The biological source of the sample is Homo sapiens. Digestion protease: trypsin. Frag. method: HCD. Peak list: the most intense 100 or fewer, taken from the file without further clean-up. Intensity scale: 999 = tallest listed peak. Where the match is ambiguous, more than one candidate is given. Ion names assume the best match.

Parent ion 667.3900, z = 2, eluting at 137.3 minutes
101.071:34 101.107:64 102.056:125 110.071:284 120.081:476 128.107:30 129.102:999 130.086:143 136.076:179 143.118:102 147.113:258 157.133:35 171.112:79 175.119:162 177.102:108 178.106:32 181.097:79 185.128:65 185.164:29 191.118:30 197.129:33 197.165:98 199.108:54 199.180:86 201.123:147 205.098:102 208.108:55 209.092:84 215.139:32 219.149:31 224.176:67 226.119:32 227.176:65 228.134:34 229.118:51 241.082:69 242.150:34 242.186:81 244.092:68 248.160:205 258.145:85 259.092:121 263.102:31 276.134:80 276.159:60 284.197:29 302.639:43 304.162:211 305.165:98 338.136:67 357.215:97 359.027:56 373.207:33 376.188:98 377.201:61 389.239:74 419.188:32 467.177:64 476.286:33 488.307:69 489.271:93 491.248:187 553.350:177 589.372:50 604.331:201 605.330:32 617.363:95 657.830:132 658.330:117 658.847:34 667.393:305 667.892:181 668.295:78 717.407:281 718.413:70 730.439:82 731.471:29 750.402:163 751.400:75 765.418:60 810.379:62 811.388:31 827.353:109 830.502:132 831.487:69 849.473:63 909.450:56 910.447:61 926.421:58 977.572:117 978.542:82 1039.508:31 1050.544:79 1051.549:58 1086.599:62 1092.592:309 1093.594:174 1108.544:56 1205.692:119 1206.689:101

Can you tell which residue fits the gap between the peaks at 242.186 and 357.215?
The gap equals 115.029 and corresponds to aspartate (D), which has a residue mass of 115.027.

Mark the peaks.
147.113,y1
248.160,y2
377.201,y3
491.248,y4
604.331,y5
717.407,y6
830.502,y7
977.572,y8
1092.592,y9
1205.692,y10
242.186,b2
357.215,b3
617.363,b5
730.439,b6
1086.599,b9
129.102,y1-H2O
130.086,y1-NH3
224.176,b2-H2O
101.107,a1
589.372,a5
667.393,precursor²⁺
376.188,int(LDF)
489.271,int(LDFI)
102.056,imm E
120.081,imm F
605.330,y5+i
667.892,precursor²⁺+i
718.413,y6+i
1093.594,y9+i
1206.689,y10+i

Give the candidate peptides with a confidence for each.
KLDFIILNETK
Reliability: 99%

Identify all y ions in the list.
y1, y2, y3, y4, y5, y6, y7, y8, y9 and y10.

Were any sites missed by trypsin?
1 left uncut: after K1.

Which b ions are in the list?
b2, b3, b5, b6 and b9.